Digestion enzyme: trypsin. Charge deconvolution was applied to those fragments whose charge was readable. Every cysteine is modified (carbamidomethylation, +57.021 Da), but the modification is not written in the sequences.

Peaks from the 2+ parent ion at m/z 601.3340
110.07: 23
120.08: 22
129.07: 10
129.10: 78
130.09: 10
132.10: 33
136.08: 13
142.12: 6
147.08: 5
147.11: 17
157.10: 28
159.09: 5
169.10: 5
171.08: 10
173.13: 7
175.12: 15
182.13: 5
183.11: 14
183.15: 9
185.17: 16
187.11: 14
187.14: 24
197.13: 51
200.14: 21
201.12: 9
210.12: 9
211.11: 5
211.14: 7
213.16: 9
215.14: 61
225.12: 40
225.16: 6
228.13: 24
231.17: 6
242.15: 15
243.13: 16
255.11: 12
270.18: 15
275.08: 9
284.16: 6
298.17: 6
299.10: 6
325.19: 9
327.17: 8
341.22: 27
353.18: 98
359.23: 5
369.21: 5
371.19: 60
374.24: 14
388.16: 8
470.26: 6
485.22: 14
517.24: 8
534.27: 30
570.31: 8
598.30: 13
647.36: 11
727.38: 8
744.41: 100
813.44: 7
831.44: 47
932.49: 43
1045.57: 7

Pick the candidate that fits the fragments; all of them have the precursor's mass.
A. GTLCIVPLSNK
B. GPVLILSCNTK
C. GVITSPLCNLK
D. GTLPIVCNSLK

GVITSPLCNLK, labeled C. Matched b and y ions: 1 for A, 1 for B, 10 for C and 2 for D.

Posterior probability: 99%
Matched peaks: 744.41: y6, 129.10: a2, 831.44: y7, 932.49: y8, 534.27: y4, 157.10: b2, 147.11: y1, 270.18: b3, 374.24: y3, 485.22: internal PLCN, 598.30: internal PLCNL, 647.36: y5, 130.09: y1-NH3, 388.16: internal LCN, 517.24: y4-NH3, 727.38: y6-NH3, 1045.57: y9, 813.44: y7-H2O, 298.17: internal SPL